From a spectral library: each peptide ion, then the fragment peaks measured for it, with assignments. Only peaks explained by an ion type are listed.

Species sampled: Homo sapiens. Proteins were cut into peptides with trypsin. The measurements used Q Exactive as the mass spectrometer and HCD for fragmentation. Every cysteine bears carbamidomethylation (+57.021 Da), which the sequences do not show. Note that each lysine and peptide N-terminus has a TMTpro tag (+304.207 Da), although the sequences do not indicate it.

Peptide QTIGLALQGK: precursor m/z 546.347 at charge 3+
* [704.43 100] b4
* [508.34 57] y2
* [534.32 40] b2
* [817.51 27] b5
* [433.27 25] b1
* [888.55 19] b6
* [619.37 18] y3-NH3
* [451.32 17] y1
* [636.40 17] y3
* [647.41 16] b3
* [305.21 12] cleaved tag
* [157.13 9] int. LA-CO
* [101.07 9] imm Q
* [789.52 8] a5
* [516.31 8] b2-H2O
* [226.16 7] y1²⁺
* [143.12 7] int. IG-CO
* [171.11 6] int. IG
* [242.15 6] int. LQ
* [749.48 5] y4
* [185.13 5] int. LA
* [254.67 5] y2²⁺
* [629.40 4] b3-H2O
* [618.39 4] y3-H2O
* [405.28 4] a1
* [506.33 4] a2
* [686.42 3] b4-H2O
* [619.41 2] a3
* [310.19 2] y3-NH3²⁺
* [820.52 2] y5
* [860.55 2] a6
Match confidence: almost certain

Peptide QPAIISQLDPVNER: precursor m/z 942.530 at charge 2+
* [614.32 100] y5
* [433.27 37] b1
* [405.28 14] a1
* [175.12 11] y1
* [1451.79 9] y13
* [601.36 8] b3
* [305.21 7] cleaved tag
* [597.30 7] y5-NH3
* [714.45 6] b4
* [282.18 6] int. PAI
* [401.18 5] y3-NH3
* [169.10 5] int. PA
* [311.17 4] int. PVN
* [169.13 3] int. PV-CO
* [244.09 3] int. NE
* [827.53 3] b5
* [1057.53 2] y9
* [440.21 2] int. PVNE
* [395.27 2] int. PAII
* [1170.61 2] y10
* [573.37 2] a3
* [686.45 2] a4
* [418.20 2] y3
* [197.13 2] int. PV
* [596.31 2] y5-H2O
* [216.10 2] int. SQ
* [304.16 2] y2
* [158.09 2] y1-NH3
* [712.33 1] y6-NH3
* [1270.73 1] b9
* [729.35 1] y6
* [610.36 1] int. PAIISQ
* [112.09 1] imm R-NH3
* [141.10 1] int. PA-CO
* [530.33 1] b2
Match confidence: almost certain

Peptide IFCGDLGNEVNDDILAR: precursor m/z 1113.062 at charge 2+
* [472.32 100] y4
* [587.35 76] y5
* [418.30 72] b1
* [175.12 52] y1
* [390.30 49] a1
* [1328.68 45] y12
* [305.21 43] cleaved tag
* [897.44 31] b5
* [565.37 20] b2
* [915.49 17] y8
* [229.13 14] y2-NH3
* [1807.83 13] y16
* [1215.60 12] y11
* [158.09 11] y1-NH3
* [359.24 10] y3
* [1010.53 9] b6
* [816.42 9] y7
* [246.16 9] y2
* [725.40 8] b3
* [702.38 8] y6
* [342.22 8] y3-NH3
* [345.10 8] int. NDD
* [1310.64 7] b9
* [1067.55 7] b7
* [480.15 7] int. FCGD
* [333.09 7] int. CGD
* [1500.73 7] y14
* [120.08 6] imm F
* [1044.53 6] y9
* [112.09 6] imm R-NH3
* [537.37 6] a2
* [1660.76 6] y15
* [1181.60 6] b8
* [229.12 6] int. DL
* [799.39 5] y7-NH3
* [458.19 5] int. EVND
* [570.32 5] y5-NH3
* [1141.55 5] y10-NH3
* [697.40 5] a3
* [230.08 5] int. ND
* [1158.57 4] y10
* [201.12 4] int. DL-CO
* [227.18 4] int. IL
* [685.36 4] y6-NH3
* [301.11 3] int. GNE
Match confidence: almost certain

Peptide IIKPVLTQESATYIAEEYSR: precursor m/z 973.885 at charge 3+
* [418.30 100] b1
* [305.21 59] cleaved tag
* [482.35 56] b3²⁺
* [531.38 49] b2
* [390.30 45] a1
* [1956.96 44] y17
* [175.12 44] y1
* [580.41 39] b5²⁺
* [1289.60 36] y11
* [554.26 32] y4
* [754.34 30] y6
* [636.95 30] b6²⁺
* [425.21 28] y3
* [1647.75 25] y14
* [136.08 25] imm Y
* [1131.53 20] y9
* [1418.64 19] y12
* [867.42 19] y7
* [1030.49 19] y8
* [1760.84 16] y15
* [1202.57 16] y10
* [1546.70 15] y13
* [816.02 12] b9²⁺
* [687.47 12] b7²⁺
* [963.69 12] b3
* [546.39 12] int. IK
* [683.30 11] y5
* [158.09 10] y1-NH3
* [245.12 9] y2-NH3
* [751.50 9] b8²⁺
* [197.13 9] int. PV
* [169.13 9] int. PV-CO
* [859.54 8] b10²⁺
* [408.19 8] y3-NH3
* [742.51 8] int. IKPV
* [936.58 7] b12-H2O²⁺
* [1529.68 7] y13-NH3
* [112.09 7] imm R-NH3
* [230.11 7] int. TQ
Match confidence: almost certain

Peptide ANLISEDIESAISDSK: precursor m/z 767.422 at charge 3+
* [603.38 100] b3
* [716.46 88] b4
* [1047.56 75] b7
* [740.41 54] y4
* [332.11 44] int. SED
* [538.35 39] y2
* [490.29 33] b2
* [451.32 28] y1
* [653.38 22] y3
* [201.12 21] int. IS
* [853.49 18] y5
* [803.50 17] b5
* [217.08 15] int. SE
* [376.25 14] b1
* [102.06 13] imm E
* [199.07 12] int. SE-H2O
* [575.38 11] a3
* [305.21 11] cleaved tag
* [932.54 9] b6
* [445.19 9] int. ISED
* [245.08 7] int. ED
* [785.48 7] b5-H2O
* [229.12 7] int. DI
* [243.13 6] int. IE
* [688.47 6] a4
* [722.40 6] y4-H2O
* [1160.65 5] b8
* [314.10 5] int. SED-H2O
* [159.08 5] int. SA
Match confidence: almost certain